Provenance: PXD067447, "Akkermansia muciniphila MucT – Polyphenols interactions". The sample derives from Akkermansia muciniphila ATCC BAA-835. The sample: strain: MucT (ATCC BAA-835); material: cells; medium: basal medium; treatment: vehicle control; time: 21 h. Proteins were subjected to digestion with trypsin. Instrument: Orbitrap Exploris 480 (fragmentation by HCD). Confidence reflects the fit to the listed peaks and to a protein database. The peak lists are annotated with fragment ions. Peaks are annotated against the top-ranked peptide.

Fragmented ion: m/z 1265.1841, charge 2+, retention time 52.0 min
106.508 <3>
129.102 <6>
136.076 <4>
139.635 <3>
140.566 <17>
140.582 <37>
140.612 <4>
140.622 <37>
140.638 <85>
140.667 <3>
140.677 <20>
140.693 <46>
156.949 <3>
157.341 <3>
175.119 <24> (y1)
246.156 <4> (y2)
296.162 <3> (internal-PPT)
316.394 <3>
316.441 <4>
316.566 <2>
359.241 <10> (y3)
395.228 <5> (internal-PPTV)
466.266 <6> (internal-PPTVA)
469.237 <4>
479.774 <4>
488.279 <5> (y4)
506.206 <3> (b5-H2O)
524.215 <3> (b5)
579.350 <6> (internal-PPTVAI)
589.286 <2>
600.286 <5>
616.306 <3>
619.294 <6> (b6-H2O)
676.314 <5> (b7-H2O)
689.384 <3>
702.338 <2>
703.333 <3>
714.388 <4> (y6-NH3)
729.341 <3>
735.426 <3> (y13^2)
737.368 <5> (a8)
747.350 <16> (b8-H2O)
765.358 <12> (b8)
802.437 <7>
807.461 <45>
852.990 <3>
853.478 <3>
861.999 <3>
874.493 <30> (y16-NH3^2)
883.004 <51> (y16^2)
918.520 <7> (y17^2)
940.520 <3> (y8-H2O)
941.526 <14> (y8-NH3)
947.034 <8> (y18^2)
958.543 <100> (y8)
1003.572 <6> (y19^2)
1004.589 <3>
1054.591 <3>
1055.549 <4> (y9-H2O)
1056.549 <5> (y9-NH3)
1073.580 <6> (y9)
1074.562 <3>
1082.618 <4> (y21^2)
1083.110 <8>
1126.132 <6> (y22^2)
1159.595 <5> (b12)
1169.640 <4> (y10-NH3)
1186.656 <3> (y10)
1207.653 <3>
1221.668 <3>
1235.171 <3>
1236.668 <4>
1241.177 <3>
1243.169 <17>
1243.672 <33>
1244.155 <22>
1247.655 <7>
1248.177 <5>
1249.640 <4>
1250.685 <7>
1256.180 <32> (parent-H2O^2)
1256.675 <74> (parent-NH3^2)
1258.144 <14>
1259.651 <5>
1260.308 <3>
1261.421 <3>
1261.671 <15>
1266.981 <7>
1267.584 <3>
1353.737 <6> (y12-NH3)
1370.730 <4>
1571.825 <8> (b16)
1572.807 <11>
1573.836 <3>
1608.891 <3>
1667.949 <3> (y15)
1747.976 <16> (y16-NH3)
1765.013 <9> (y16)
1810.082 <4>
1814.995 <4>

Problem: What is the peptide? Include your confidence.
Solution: {"MFSGTLGAPPTVAILDNLSRELAR": "very high, 99%"}

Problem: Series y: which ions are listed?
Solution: y1, y2, y3, y4, y8, y9, y10, y13, y15, y16, y17, y18, y19, y21 and y22.

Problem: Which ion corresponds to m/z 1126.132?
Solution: The peak at m/z 1126.132 comes from y22^2, that is, the last 22 residues (SGTLGAPPTVAILDNLSRELAR), charge 2+.